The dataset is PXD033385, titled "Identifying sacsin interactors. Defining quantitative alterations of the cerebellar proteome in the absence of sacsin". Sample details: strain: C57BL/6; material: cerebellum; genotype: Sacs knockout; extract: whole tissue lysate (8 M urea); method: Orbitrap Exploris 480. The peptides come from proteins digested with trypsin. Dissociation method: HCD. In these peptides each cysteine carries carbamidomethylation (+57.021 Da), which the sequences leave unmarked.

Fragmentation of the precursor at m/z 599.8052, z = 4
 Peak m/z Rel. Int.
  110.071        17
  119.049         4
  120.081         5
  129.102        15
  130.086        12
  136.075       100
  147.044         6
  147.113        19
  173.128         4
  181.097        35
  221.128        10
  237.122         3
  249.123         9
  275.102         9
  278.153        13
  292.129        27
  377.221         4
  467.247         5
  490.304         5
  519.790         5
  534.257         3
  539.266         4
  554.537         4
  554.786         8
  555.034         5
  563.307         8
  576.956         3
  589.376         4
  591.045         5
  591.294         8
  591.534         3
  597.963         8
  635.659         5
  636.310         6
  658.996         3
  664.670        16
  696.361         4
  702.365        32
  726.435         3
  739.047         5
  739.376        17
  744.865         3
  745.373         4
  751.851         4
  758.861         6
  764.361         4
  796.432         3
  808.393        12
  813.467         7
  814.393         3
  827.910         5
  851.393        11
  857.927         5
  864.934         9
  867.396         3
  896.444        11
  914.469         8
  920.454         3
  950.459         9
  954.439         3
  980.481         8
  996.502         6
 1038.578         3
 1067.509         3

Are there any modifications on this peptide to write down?
None to report.

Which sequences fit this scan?
YQLSIHEREDSPQSHVLVMK (0.99)

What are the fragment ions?
imm Y = 136.075; y(18)^3 = 702.365; b(2) = 292.129; y(1) = 147.113; imm H = 110.071; y(17)^3 = 664.670; y(1)-18 = 129.102; y(2) = 278.153; y(1)-17 = 130.086; y(15)^2 = 896.444; b(2)-17 = 275.102; y(15)^3 = 597.963; y(10)^2 = 563.307; y(7) = 813.467; y(17)^2 = 996.502; y(14)^2 = 827.910; y(16)^3 = 635.659; y(4) = 490.304; y(9)^2 = 519.790; y(3) = 377.221; y(5) = 589.376; y(6) = 726.435; y(9) = 1038.578; y(7)-17 = 796.432

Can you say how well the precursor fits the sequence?
Theory gives m/z 599.8061; the error is then -1.6 ppm.